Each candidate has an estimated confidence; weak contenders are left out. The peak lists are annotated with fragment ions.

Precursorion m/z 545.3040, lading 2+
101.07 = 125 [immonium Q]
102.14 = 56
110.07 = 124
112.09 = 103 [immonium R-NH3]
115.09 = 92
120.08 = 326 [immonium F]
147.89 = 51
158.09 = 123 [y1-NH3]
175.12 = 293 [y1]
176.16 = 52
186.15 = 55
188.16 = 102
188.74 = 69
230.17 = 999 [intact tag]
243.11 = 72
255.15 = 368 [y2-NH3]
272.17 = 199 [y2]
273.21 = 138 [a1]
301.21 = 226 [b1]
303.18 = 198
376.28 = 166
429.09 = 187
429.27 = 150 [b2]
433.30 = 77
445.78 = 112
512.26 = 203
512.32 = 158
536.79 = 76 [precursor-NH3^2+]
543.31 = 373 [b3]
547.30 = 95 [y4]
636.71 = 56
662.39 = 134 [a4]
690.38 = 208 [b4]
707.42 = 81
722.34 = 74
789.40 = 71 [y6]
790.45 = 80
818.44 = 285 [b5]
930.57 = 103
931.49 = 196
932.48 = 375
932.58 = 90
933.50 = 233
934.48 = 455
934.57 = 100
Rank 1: (tmt)-AQNFQPR
Confidence in the match: 99%
Modifications: a TMT 6/10/11-plex tag on the N-terminus | Molecular formula: C45[13C]4H77N14[15N]O13 | Theoretical neutral mass: 1088.5930 Da | Precursor error: +0.4 ppm | Backbone bonds with an ion: 6 of 6 | Protein: Opioid growth factor receptor (Ogfr, Q9QXY4) | Species: Rattus norvegicus | Neutral mass: 1088.593 Da

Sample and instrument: The sample was prepared from Rattus norvegicus. Conditions of this sample: strain: INS-1E; material: cell lysate; medium: Krebs-Ringer bicarbonate HEPES buffer; multiplexed conditions: high glucose 16.7 mM and low glucose 2.5 mM at 5, 30 and 60 min. Digested with trypsin. The peptides were measured on LTQ Orbitrap Elite.